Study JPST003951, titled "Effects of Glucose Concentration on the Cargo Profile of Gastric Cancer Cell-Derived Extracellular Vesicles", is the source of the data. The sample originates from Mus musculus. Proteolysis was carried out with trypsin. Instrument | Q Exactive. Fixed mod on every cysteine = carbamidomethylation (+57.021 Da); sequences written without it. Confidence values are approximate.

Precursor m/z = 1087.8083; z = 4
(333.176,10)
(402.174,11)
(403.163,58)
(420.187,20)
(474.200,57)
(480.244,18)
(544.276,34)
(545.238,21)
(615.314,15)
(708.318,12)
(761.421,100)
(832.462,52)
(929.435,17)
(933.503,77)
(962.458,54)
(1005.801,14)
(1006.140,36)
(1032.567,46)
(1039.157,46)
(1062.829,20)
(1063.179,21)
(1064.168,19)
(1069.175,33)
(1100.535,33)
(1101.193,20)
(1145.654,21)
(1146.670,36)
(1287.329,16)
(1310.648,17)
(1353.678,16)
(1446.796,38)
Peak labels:
mz,ion
333.176,y3
480.244,y4
761.421,y7
832.462,y8
933.503,y9
1032.567,y10
1145.654,y11
1446.796,y14
420.187,b3
402.174,b3-H2O
403.163,b3-NH3
474.200,b4-NH3
545.238,b5-NH3
544.276,int PALFD
615.314,int PALFDA
Possible peptides: {"QYQAAYEQELKDDLKGDLSGHFEHVMVALVTAPALFDAK": "60%"}
Observed mass: 4347.204 Da